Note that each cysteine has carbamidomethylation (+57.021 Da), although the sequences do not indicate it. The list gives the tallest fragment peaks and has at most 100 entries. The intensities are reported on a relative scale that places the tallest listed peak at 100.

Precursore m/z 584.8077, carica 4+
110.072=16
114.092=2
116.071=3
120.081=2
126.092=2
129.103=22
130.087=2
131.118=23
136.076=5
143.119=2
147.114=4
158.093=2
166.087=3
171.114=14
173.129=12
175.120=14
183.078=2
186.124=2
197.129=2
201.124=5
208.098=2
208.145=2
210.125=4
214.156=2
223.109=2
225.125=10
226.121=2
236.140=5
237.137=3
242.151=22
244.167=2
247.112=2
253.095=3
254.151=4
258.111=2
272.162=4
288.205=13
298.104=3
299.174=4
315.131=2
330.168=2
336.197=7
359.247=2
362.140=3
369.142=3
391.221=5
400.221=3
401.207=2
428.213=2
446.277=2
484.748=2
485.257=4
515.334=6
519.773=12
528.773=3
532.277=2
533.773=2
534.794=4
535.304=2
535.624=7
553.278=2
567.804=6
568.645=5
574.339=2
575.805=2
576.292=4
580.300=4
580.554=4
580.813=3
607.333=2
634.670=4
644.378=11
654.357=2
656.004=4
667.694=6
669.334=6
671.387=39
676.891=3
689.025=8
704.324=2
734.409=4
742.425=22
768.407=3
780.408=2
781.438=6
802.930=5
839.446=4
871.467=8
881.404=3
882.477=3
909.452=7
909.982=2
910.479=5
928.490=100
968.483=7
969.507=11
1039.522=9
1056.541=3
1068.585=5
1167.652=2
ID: (ac)-TKVM(ox)DVHDGKVVSTHEQVLR (85%)
Mods: acetylation on the N-terminus and oxidation on M4
Calculated monoisotopic mass: 2335.1954 Da
Neutral mass: 2335.202 Da
Stretches of unproven order: T1-K2, G9-K10, Q17-V18
Explained peaks:
ion	m/z
imm(H)	110.07
a1	116.07
y1-NH3	158.09
y1	175.12
a2	244.17
b2-H2O	254.15
b2	272.16
y2	288.21
VM(ox)D internal	362.14
y6^2+	391.22
DGKV internal	400.22
y8^2+	485.26
y4	515.33
y9^2+	534.79
y14^3+	535.62
y15^3+	568.65
parent-H2O^4+	580.30
parent-NH3^4+	580.55
y5	644.38
y17^3+	656.00
y12^2+	676.89
y18^3+	689.03
y13^2+	734.41
y6	781.44
y14^2+	802.93
y7	882.48
y16^2+	909.98
y8	969.51
y9	1068.59
y10	1167.65

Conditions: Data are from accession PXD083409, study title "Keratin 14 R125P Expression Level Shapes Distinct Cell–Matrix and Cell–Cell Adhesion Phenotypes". Taxonomy: Homo sapiens. Conditions of this sample: material: integrin adhesion complexes from keratinocytes; time: 72 h culture; extract: DTBP-crosslinked integrin adhesion complex isolation, in-gel trypsin digestion. Proteins were proteolysed with trypsin. For these measurements the instrument was Q Exactive HF.